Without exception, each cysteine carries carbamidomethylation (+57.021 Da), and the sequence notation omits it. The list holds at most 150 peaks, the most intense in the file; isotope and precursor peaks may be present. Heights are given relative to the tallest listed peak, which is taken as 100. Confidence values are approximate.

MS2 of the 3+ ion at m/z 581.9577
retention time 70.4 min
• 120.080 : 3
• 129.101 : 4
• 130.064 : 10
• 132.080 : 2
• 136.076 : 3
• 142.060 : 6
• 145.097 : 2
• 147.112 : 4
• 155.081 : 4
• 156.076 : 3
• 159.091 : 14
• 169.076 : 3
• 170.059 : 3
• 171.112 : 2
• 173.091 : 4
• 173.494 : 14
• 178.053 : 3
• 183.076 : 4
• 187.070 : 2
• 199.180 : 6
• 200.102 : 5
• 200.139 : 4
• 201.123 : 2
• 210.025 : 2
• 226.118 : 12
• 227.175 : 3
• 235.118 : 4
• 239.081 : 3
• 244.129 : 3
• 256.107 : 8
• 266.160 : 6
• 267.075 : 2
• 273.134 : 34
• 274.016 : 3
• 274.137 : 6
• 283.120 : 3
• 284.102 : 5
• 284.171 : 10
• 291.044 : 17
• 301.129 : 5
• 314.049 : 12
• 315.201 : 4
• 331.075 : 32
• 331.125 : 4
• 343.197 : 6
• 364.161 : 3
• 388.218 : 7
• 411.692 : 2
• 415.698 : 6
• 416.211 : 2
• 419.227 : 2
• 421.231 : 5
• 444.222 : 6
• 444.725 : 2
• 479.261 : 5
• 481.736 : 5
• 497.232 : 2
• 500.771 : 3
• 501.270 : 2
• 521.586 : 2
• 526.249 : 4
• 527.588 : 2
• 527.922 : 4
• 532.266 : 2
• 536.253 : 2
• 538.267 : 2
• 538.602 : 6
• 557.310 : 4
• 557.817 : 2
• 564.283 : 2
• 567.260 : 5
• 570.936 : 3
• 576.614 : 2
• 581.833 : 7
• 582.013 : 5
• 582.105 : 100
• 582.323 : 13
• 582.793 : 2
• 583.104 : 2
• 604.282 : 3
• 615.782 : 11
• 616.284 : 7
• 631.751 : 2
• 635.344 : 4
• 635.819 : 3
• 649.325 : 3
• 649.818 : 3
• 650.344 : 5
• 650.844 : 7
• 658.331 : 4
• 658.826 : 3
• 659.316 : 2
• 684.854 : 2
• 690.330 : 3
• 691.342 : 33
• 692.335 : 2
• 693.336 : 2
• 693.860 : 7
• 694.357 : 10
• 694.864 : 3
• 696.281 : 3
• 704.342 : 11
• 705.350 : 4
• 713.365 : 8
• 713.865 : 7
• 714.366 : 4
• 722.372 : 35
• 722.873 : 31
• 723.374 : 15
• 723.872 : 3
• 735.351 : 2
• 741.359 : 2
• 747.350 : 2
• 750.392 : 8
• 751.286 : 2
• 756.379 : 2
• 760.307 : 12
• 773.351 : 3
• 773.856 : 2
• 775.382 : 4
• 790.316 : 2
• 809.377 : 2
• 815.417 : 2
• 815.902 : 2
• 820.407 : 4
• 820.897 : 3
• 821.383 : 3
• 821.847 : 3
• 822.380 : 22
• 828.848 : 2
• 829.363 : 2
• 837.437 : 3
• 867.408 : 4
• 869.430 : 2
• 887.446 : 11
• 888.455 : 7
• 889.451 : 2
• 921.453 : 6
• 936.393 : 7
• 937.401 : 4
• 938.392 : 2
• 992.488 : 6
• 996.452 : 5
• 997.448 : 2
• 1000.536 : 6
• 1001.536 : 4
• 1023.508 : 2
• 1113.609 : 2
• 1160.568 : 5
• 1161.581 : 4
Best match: NWGSGEILHDTLHHK, very high
PTMs: none; Elemental formula: C77H114N24O23; Calculated monoisotopic mass: 1742.8489 Da; Precursor mass error: +1.4 ppm; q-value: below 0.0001; Protein: Nitric oxide synthase, inducible (Nos2, P29477); Protein's organism: Mus musculus; Measured neutral mass: 1742.851 Da; Order taken from the database: G5-E6, D10-L12
Peak annotations: 722.372 -> y13^2, 273.134 -> a2, 722.873 -> y13^2+i, 723.374 -> y13^2+2i, 159.091 -> immonium W, 887.446 -> y7, 694.357 -> y12^2+i, 284.171 -> y2, 713.365 -> y13-H2O^2, 750.392 -> y6, 888.455 -> y7+i, 713.865 -> y13-H2O^2+i, 693.860 -> y12^2, 1000.536 -> y8, 266.160 -> y2-H2O, 444.222 -> y7^2, 274.137 -> a2+i, 284.102 -> b2-NH3, 301.129 -> b2, 650.344 -> y11^2, 421.231 -> y3, 129.101 -> y1-H2O, 147.112 -> y1, 1001.536 -> y8+i, 331.125 -> int. GSGE, 714.366 -> y13-H2O^2+2i, 557.310 -> y9^2, 500.771 -> y8^2, 723.872 -> y13^2+3i, 694.864 -> y12^2+2i, 283.120 -> b2-H2O, 889.451 -> y7+2i, 444.725 -> y7^2+i, 684.854 -> y12-H2O^2, 869.430 -> y7-H2O, 501.270 -> y8^2+i, 815.417 -> y14^2, 1113.609 -> y9
Probably co-isolated: ATAVMPDGQFK, charge 2, m/z 582.79; its peaks: 173.091 -> b2, 244.129 -> b3, 343.197 -> b4, 479.261 -> y4, 691.342 -> y6, 822.380 -> y7, 921.453 -> y8, 992.488 -> y9

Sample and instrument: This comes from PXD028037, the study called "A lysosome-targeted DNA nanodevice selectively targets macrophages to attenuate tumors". The sample under study is from Mus musculus. Protease used: trypsin. Data were collected with HCD fragmentation on Orbitrap Fusion Lumos.